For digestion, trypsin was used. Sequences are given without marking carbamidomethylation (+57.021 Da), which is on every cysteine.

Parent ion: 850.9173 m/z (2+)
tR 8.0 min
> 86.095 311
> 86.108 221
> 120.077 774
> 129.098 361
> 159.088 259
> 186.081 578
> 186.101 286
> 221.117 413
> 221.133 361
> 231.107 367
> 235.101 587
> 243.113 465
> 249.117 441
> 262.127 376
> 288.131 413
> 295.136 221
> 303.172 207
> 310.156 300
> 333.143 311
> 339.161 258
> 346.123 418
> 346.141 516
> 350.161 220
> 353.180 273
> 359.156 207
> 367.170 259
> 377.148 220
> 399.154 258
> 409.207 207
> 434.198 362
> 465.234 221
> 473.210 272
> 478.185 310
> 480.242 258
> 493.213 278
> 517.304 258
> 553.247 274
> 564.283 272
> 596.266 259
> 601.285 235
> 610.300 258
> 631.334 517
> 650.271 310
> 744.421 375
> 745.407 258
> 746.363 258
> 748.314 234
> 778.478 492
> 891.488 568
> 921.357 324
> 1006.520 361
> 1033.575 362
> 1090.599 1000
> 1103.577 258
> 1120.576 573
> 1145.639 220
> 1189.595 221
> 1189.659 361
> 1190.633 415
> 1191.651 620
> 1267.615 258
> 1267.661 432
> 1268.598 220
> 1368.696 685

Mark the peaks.
517.304 is y4, 631.334 is y5, 744.421 is y6, 891.488 is y7, 1006.520 is y8, 1120.576 is y9, 1267.615 is y10, 1368.696 is y11, 186.081 is b2, 333.143 is b3, 434.198 is b4, 377.148 is internal FND, 478.185 is internal TFND, 86.095 is Imm-L/I, 1268.598 is y10 iso1

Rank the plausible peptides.
  GQFTFNDFLNQIEK, probability 0.99